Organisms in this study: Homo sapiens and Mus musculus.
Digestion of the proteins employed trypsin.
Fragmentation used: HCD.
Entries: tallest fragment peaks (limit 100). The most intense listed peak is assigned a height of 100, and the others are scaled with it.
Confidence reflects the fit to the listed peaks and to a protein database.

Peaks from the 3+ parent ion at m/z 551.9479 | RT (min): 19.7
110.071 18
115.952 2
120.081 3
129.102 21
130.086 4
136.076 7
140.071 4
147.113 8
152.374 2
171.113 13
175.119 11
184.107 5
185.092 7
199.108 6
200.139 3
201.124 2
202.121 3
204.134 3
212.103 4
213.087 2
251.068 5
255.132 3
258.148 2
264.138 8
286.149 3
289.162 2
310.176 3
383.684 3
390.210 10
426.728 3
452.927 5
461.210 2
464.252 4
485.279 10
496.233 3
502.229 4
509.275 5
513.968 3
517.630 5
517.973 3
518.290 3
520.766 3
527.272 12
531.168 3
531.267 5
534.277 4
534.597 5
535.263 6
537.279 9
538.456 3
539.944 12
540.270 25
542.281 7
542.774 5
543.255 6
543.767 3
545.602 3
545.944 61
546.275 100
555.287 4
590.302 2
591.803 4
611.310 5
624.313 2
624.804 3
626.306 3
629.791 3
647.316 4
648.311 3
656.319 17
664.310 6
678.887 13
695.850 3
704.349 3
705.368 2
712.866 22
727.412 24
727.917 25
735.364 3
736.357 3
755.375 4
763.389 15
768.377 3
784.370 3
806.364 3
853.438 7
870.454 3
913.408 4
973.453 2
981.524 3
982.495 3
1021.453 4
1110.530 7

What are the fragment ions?
| m/z | ion |
|---|---|
| 175.119 | y1+ |
| 289.162 | y2+ |
| 390.210 | y3+ |
| 527.272 | y4+ |
| 264.138 | y4++ |
| 784.370 | y6+ |
| 913.408 | y7+ |
| 591.803 | y9++ |
| 712.866 | y11++ |
| 763.389 | y12++ |
| 255.132 | y4-H2O++ |
| 383.684 | y6-H2O++ |
| 647.316 | y10-H2O++ |
| 704.349 | y11-NH3++ |
| 212.103 | b2-H2O+ |
| 213.087 | b2-NH3+ |
| 611.310 | b5-NH3+ |
| 853.438 | b7-NH3+ |
| 555.287 | b9-H2O++ |
| 202.121 | a2+ |
| 545.944 | precursor-H2O+++ |
| 546.275 | precursor-NH3+++ |
| 286.149 | internal-ER |
| 110.071 | Imm-H |

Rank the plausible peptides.
QTIERLEQEHTNR
Estimated confidence: 99%
Other possibilities: none

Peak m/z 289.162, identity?
That's y2+ at m/z 289.162, in other words the last 2 residues (NR), charge 1+.

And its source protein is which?
STE20-like serine/threonine-protein kinase (SLK, Q9H2G2, Homo sapiens), residues 887 to 899 (other genes whose proteins hold it: 1).

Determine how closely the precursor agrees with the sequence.
Against the calculated m/z of 551.9483, the error is -0.7 ppm.